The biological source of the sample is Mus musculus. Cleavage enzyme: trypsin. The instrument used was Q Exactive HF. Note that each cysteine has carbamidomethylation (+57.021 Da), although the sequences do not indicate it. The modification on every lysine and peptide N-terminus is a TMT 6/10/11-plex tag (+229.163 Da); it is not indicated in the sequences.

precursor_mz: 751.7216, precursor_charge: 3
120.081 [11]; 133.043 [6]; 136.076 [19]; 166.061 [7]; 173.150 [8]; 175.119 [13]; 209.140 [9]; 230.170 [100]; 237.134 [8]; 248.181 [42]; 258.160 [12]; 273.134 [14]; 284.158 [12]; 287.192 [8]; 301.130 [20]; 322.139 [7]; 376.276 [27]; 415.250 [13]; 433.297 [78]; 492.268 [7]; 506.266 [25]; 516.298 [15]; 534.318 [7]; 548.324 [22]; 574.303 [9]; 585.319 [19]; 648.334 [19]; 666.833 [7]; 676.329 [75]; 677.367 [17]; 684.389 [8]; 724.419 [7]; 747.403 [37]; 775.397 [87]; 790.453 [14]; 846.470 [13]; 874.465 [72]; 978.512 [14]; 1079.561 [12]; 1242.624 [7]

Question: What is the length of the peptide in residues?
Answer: 16 residues.

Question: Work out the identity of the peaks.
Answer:
376.276	y1
433.297	y2
548.324	y3
677.367	y4
790.453	y5
978.512	y7
1079.561	y8
1242.624	y9
287.192	b1
415.250	b2
516.298	b3
676.329	b4
775.397	b5
874.465	b6
506.266	b7²⁺
666.833	b10²⁺
648.334	a4
747.403	a5
846.470	a6
209.140	internal VH-CO
237.134	internal VH
273.134	internal HY-CO
301.130	internal HY
322.139	internal YTG
133.043	C(cam) immonium
136.076	Y immonium
230.170	intact tag

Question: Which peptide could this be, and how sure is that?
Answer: GQTCVVHYTGMLEDGK (prob. 99%)

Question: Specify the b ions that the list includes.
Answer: b1, b2, b3, b4, b5, b6, b7 and b10.

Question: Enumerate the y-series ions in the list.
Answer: y1, y2, y3, y4, y5, y7, y8 and y9.

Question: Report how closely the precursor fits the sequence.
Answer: The m/z calculates to 751.7184, so the error is +4.2 ppm.

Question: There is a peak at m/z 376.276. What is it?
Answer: The peak at m/z 376.276 belongs to y1, i.e. the last residue (K), charge 1+.